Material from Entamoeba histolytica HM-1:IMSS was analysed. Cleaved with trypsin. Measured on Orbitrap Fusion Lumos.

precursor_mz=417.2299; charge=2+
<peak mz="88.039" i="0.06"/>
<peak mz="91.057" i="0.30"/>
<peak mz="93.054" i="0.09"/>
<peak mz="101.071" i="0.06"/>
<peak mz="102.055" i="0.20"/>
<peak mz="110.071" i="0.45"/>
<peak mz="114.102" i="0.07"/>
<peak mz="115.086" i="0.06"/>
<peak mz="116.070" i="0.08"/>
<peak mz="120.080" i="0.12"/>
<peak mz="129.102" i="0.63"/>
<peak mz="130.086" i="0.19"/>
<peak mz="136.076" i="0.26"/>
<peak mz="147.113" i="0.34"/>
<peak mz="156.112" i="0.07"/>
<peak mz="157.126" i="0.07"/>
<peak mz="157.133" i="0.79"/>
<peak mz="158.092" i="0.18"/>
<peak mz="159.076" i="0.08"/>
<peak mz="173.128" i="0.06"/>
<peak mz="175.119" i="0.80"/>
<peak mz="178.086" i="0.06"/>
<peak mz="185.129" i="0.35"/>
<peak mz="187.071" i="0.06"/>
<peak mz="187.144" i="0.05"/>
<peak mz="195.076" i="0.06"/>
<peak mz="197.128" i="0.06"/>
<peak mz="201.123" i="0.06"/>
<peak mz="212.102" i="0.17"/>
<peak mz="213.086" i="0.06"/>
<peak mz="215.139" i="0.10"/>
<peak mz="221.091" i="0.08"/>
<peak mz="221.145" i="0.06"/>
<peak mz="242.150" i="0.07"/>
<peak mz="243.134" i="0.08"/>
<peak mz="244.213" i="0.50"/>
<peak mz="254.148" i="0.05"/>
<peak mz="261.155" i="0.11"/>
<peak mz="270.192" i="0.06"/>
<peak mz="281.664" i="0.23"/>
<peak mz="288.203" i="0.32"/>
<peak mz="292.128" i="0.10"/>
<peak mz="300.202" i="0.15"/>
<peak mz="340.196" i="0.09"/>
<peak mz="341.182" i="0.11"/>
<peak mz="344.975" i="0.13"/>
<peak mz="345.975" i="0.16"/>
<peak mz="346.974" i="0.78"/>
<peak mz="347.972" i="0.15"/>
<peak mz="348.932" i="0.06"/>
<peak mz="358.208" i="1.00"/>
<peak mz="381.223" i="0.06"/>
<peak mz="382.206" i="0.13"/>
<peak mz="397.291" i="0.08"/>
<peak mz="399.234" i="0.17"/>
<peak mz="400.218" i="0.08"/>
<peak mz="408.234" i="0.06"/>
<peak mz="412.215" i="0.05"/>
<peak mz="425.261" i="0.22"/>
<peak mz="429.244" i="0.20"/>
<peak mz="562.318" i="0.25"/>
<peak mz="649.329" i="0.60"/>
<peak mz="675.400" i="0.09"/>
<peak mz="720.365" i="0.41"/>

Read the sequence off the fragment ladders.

Charge 2+ and m/z 417.2299 put the neutral mass of the precursor at 832.445 Da.

y ladder from the C-terminus, baseline water + proton = 19.018:
y1 147.113: +128.095 = K
y2 261.155: +114.042 = N
y3 358.208: +97.053 = P
y4 429.244: +71.036 = A
y6 649.329: +220.085 = a gap consistent with G + Y
y7 720.365: +71.036 = A
Last y -> MH+ (whole peptide): 113.09 = L/I

b ladder, starting at 1.007 for a proton, read from the N-terminus:
b2 185.129: +184.122 = a gap consistent with A + L/I
b3 242.150: +57.021 = G

Across the two ladders, b 242.150 to the complement of y 429.244: 163.07 = Y

Result: LAGYAPNK, 832.444 Da (calculated). Caveat: nothing in these steps tells L from I.

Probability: 99%
Peak identities: 129.102: y1-18 | 130.086: y1-17 | 136.076: immonium Y | 147.113: y1 | 157.133: a2 | 185.129: b2 | 242.150: b3 | 261.155: y2 | 292.128: internal AGY | 340.196: y3-18 | 341.182: y3-17 | 358.208: y3 | 412.215: y4-17 | 429.244: y4 | 649.329: y6 | 720.365: y7